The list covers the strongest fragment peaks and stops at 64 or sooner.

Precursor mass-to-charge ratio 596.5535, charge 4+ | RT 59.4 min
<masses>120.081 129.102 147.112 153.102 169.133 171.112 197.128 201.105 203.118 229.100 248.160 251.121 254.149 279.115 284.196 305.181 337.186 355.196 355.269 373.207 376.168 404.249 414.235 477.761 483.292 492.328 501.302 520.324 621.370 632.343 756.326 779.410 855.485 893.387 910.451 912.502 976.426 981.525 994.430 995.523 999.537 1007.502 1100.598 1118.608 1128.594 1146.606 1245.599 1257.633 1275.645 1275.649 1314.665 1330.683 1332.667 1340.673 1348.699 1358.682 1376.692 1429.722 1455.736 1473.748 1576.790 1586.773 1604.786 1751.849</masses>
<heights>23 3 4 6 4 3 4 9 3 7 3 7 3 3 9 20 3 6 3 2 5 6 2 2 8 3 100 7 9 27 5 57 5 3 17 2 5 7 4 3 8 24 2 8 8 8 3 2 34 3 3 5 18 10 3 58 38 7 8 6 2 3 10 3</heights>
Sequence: LGIVHTPHGSFETPMFMPVGTK
P(correct): 99%
Other possibilities: n/a
PTMs: none; Error: -0.6 ppm; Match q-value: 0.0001; From protein: Queuine tRNA-ribosyltransferase (tgt, P66904); Species: Staphylococcus aureus; Precursor neutral mass: 2382.185 Da; Order not fixed by the main ion series: L1-G2, V4-H5, P7-H8
Assignments: 120.081 [Imm-F], 129.102 [y1-H2O], 147.112 [y1], 153.102 [b2-H2O], 169.133 [PV-CO internal], 171.112 [b2], 197.128 [PV internal], 201.105 [PM-CO internal], 229.100 [PM internal], 248.160 [y2], 251.121 [MF-CO internal], 254.149 [PVG internal], 279.115 [MF internal], 284.196 [b3], 305.181 [y3], 355.196 [PVGT internal], 376.168 [PMF internal], 404.249 [y4], 483.292 [y5-H2O], 492.328 [a5], 501.302 [y5], 520.324 [b5], 621.370 [b6], 632.343 [y6], 779.410 [y7], 855.485 [b8], 910.451 [y8], 912.502 [b9], 981.525 [b10-H2O], 999.537 [b10], 1007.502 [y9], 1118.608 [a11], 1128.594 [b11-H2O], 1146.606 [b11], 1257.633 [b12-H2O], 1275.649 [b12], 1348.699 [a13], 1358.682 [b13-H2O], 1376.692 [b13], 1455.736 [b14-H2O], 1473.748 [b14], 1576.790 [a15], 1586.773 [b15-H2O], 1604.786 [b15], 1751.849 [b16]

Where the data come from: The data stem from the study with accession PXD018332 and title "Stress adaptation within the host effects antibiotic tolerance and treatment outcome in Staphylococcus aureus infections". Species: Staphylococcus aureus. Recorded for this sample: extract: insoluble protein fraction, trypsin digest. Digestion: trypsin. MS used: Q Exactive.